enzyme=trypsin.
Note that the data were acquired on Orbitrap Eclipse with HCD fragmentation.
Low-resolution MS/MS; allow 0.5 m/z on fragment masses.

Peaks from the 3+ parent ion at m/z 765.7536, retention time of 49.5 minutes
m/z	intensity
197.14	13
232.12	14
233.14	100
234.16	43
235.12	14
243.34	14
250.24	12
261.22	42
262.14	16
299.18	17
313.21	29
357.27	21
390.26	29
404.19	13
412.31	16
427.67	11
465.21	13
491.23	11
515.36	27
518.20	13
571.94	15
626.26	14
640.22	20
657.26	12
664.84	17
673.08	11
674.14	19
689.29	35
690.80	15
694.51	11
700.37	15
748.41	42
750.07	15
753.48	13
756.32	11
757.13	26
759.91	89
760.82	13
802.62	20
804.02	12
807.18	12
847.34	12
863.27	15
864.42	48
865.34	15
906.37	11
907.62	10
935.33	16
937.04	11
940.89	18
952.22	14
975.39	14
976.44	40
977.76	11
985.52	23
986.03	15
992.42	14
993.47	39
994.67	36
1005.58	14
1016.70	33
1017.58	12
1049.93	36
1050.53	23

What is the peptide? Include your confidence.
- PVETHNLHTLHTILSTGSPLK, probability 0.99

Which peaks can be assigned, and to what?
b2 197.14; y3 357.27; b9²⁺ 515.36; b10²⁺ 571.94; y7 689.29; b12²⁺ 690.80; precursor-H2O³⁺ 759.91; y8 802.62; b14²⁺ 804.02; y17²⁺ 935.33; y18²⁺ 985.52; y10 1016.70; y10 13C 1017.58; y19²⁺ 1049.93

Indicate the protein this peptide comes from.
Acetoacetyl-CoA synthetase (Aacs, Q9D2R0), residues 395 to 415.